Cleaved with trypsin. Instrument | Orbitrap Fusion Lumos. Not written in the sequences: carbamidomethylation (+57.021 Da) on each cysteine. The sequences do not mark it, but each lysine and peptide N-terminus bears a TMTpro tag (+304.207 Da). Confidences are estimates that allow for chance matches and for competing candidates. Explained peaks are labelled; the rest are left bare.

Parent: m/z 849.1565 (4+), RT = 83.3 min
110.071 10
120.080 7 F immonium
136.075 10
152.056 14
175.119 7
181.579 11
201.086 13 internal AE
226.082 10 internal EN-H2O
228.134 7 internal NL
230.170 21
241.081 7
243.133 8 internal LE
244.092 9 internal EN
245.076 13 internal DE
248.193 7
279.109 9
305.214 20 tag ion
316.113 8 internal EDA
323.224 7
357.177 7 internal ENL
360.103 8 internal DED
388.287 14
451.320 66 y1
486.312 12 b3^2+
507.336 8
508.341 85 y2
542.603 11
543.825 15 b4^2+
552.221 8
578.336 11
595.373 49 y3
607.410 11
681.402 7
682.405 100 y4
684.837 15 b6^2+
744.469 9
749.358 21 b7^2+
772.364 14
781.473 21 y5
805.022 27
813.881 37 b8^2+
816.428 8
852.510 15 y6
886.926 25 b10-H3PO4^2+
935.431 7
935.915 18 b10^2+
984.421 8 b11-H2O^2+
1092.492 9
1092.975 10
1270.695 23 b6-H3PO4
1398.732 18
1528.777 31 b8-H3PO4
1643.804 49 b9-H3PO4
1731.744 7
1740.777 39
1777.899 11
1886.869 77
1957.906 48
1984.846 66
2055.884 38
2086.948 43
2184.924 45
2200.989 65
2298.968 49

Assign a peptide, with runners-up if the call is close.
SKFDS(ph)DEEDEDAENLEAVSSGK
Assignment confidence: secure, 98%

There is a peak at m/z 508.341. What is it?
mz=508.341; ion=y2; description=the last 2 residues (GK), charge 1+

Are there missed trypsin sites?
1, on the C-terminal side of K2.